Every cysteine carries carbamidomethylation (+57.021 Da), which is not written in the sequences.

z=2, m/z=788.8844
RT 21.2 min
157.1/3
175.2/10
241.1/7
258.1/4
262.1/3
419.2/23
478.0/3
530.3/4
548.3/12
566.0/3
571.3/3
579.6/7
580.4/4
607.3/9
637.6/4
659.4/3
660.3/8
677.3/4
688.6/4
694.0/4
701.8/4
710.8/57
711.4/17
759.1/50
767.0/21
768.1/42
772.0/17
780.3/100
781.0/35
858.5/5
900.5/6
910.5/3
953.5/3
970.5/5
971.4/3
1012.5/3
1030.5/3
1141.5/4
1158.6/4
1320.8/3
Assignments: 175.2: y1 +R | 419.2: y3 +PF | 548.3: y4 +E | 677.3: y5 +E | 970.5: y7 +HR | 258.1: b2 +TR | 607.3: b5 +GYE | 900.5: b7 +HR | 1158.6: b9 +EE | 157.1: y1-H2O | 530.3: y4-H2O | 659.4: y5-H2O | 953.5: y7-NH3 | 241.1: b2-NH3 | 1012.5: b8-NH3 | 1141.5: b9-NH3 | 780.3: precursor-H2O++ | 971.4: y7 isotope
Sequence: TRGYEHREEPFR - 99%
Mods: none
Error: +0.0 ppm
Cleavages seen: 6 of 11
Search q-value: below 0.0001
From protein: Orotate phosphoribosyltransferase (pyrE, I7GB03)
Precursor neutral mass: 1575.754 Da

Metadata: Derived from Mycolicibacterium smegmatis. Conditions of this sample: material: whole cells; medium: Middlebrook 7H9; time: mid-exponential phase (OD600 0.8); genotype: nagA deletion mutant. Digestion protease: trypsin. The measurements were made on Orbitrap Fusion. Low-resolution MS/MS; allow 0.5 m/z on fragment masses.